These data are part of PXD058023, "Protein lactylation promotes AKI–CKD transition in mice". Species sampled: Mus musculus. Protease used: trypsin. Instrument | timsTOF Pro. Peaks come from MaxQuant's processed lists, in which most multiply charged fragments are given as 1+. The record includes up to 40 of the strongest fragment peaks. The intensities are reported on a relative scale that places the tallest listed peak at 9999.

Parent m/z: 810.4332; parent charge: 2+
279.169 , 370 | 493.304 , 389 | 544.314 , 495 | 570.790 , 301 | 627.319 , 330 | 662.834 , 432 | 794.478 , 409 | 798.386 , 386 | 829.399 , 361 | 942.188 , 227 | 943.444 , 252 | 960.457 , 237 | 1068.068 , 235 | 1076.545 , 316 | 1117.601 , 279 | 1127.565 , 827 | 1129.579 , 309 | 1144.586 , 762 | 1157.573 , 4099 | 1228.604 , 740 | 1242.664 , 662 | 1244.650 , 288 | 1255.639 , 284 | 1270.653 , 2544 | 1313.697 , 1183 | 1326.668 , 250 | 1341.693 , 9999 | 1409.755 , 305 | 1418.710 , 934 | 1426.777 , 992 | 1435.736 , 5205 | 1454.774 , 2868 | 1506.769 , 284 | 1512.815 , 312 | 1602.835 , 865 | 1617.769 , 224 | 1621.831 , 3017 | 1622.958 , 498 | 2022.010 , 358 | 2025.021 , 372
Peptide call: IAPYVAHNFNK[hydroxyisobutyryl]LF
P(correct): 90%
PTMs: hydroxyisobutyrylation on K11 | Chemical formula: C79H114N18O19 | Monoisotopic mass: 1618.8508 Da | Mass error: +0.7 ppm | Bond coverage: 6 of 12 | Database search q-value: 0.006 | Specificity: one end was not made by the enzyme | Residues the ladder does not order: P3-V5, A6-N10
Assigned peaks: b11 at 1341.693, y11 at 1435.736, b12 at 1454.774, a11 at 1313.697, a12 at 1426.777, y11-17 at 1418.710, b10 at 1127.565, b5 at 544.314, b11-17^2 at 662.834, y3 at 493.304, y2 at 279.169, y8 at 1076.545, y12 at 1506.769